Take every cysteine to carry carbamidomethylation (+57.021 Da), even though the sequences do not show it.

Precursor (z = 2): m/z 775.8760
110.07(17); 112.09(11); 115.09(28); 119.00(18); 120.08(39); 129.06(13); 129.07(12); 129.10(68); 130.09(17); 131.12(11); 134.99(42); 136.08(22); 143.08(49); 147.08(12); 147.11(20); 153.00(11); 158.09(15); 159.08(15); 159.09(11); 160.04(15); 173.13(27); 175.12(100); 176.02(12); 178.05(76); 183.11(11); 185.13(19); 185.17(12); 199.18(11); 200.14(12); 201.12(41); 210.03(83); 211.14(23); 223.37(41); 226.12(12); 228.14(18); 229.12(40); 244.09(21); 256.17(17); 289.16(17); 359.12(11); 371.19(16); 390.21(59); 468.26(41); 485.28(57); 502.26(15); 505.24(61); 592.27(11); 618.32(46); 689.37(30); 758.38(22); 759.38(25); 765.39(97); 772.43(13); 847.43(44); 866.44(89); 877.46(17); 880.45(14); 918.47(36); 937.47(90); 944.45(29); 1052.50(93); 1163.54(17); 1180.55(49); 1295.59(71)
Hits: {"AALDQDATFLDTNR": "secure, 99%"}
Modifications: none; Calculated mass: 1549.7372 Da; Precursor mass error: +0.1 ppm; Bonds covered: 12 of 13; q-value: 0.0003; Protein match: ATP-dependent permease MDL1, mitochondrial (MDL1, P33310); Residues: 195-208; Protein's organism: Saccharomyces cerevisiae; Precursor neutral mass: 1549.737 Da; Residues the ladder does not order: none
Fragment assignments: 175.12: y1, 765.39: y6, 1052.50: y9, 937.47: y8, 866.44: y7, 1295.59: y11, 505.24: y4, 390.21: y3, 1180.55: y10, 143.08: b2, 618.32: y5, 201.12: int LD-CO, 229.12: int LD, 120.08: Imm-F, 115.09: a2, 244.09: int DQ, 185.13: int AL, 256.17: b3, 289.16: y2, 1163.54: y10-NH3, 371.19: b4, 158.09: y1-NH3, 359.12: int DQD, 112.09: Imm-R-NH3

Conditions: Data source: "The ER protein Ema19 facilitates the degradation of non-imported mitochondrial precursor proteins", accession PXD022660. Species in the dataset: Chlamydomonas reinhardtii and Saccharomyces cerevisiae. Sample conditions: material: cell lysate; medium: full medium with 2% glucose; extract: GFP-Trap co-immunoprecipitation, on-bead tryptic digest. The protein sample was treated with trypsin for digestion. Data were collected on Q Exactive HF. Note that fragments of known charge are reported as if singly charged.